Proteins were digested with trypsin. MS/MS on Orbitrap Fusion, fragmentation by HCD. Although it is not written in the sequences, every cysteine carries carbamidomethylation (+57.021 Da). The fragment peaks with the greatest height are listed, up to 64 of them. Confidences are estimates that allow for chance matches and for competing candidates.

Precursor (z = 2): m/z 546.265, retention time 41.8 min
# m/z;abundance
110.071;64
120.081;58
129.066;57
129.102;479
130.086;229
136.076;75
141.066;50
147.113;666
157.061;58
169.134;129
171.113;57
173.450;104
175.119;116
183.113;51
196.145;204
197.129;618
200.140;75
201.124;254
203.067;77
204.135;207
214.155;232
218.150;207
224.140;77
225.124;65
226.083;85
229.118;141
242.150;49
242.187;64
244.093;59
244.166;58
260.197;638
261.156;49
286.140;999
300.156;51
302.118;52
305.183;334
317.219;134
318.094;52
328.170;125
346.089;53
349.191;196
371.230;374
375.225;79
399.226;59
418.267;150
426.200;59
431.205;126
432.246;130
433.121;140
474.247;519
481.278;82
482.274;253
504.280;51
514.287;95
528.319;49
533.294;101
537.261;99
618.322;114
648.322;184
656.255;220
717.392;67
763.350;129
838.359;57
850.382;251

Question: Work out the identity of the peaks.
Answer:
129.10 y1-H2O
130.09 y1-NH3
147.11 y1
200.14 y2-H2O
201.12 y2-NH3
214.16 a2
218.15 y2
224.14 b2-H2O
225.12 b2-NH3
242.15 b2
305.18 y3
318.09 int. SDD
346.09 int. DDD
418.27 y4
426.20 b4-H2O
433.12 int. SDDD
533.29 y5
537.26 prec-H2O++
648.32 y6
656.26 b6-H2O
763.35 y7
850.38 y8

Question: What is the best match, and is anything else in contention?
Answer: QLSDDDISAK
Confidence: very strong, 99%
Other possibilities: none found